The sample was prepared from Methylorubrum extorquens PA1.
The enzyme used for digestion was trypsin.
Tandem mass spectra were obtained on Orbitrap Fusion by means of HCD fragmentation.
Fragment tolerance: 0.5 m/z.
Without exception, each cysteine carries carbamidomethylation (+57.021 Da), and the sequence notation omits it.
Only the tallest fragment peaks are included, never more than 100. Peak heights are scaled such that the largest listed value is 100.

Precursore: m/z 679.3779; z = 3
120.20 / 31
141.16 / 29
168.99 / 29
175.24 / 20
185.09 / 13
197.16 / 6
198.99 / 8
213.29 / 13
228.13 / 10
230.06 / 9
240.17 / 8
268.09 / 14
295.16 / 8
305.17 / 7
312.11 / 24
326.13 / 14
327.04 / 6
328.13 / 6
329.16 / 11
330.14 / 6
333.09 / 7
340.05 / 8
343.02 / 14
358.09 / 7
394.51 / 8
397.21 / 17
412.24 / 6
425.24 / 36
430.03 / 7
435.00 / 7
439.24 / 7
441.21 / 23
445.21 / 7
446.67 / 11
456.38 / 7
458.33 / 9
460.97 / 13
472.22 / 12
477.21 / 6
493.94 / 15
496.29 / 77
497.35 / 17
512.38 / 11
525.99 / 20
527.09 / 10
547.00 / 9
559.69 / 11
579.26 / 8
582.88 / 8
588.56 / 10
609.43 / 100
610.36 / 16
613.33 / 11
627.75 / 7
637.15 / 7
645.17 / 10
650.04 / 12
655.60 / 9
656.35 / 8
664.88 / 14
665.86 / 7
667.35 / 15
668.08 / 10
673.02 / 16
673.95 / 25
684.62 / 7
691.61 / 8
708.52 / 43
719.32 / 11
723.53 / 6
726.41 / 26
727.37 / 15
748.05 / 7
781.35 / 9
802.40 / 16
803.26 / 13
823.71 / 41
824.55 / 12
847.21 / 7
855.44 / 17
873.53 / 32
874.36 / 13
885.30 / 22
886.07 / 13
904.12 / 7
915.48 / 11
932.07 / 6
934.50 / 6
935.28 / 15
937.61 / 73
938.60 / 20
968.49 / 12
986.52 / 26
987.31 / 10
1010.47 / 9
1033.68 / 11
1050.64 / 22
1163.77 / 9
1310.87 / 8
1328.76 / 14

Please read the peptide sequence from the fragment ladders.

Precursor m/z 679.3779, charge 3+, neutral mass 2035.112 Da.

The y series is read from the C-terminus and starts from water plus a proton (19.018):
y1 175.24: +156.22 = R
y2 312.11: +136.87 = H
y3 425.24: +113.13 = L/I
y4 496.29: +71.05 = A
y5 609.43: +113.14 = L/I
y6 708.52: +99.09 = V
y7 823.71: +115.19 = D
y8 937.61: +113.90 = N
y9 1050.64: +113.03 = L/I
y10 1163.77: +113.13 = L/I
y11 1310.87: +147.10 = F
Gap between the last y ion and the whole peptide (MH+): 725.25 = residues not identified by this step

b ladder as read from the N-terminus, with a proton (1.007) as the base:
b2 168.99: +167.98 = a gap that may be A + P (this step gives no order)
b3 268.09: +99.10 = V
b4 397.21: +129.12 = E
b5 512.38: +115.17 = D
b6 613.33: +100.95 = T
b7 726.41: +113.08 = L/I
b8 873.53: +147.12 = F
b9 986.52: +112.99 = L/I
b(n) 1328.76: +342.24 = a gap that may be R + W (this step gives no order)

Putting the steps together: <167.98>VEDTLFLLNDVLALHR. This is not a full sequence. Mass does not tell L from I, so L stands for either.

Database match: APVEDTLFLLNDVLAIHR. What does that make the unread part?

167.98: AP, 168.090 by calculation
The whole peptide comes to 2035.110 Da, against 2035.112 measured.

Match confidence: secure, 98%
Peak identities: 609.43 -> y5 | 496.29 -> y4 | 937.61 -> y8 | 708.52 -> y6 | 823.71 -> y7 | 425.24 -> y3 | 873.53 -> b8 | 120.20 -> F immonium | 141.16 -> a2 | 168.99 -> b2 | 726.41 -> b7 | 986.52 -> b9 | 312.11 -> y2 | 885.30 -> y15^2 | 1050.64 -> y9 | 525.99 -> y9^2 | 175.24 -> y1 | 938.60 -> y8 iso1 | 497.35 -> y4 iso1 | 855.44 -> b8-18 | 397.21 -> b4 | 610.36 -> y5 iso1 | 493.94 -> b9^2 | 727.37 -> b7 iso1 | 664.88 -> b12^2 | 268.09 -> b3 | 1328.76 -> b12 | 874.36 -> b8 iso1 | 213.29 -> y3^2 | 824.55 -> y7 iso1 | 613.33 -> b6 | 512.38 -> b5 | 1163.77 -> y10 | 1310.87 -> y11 | 295.16 -> y2-17 | 240.17 -> a3 | 305.17 -> y5^2 | 934.50 -> y16^2 | 412.24 -> y7^2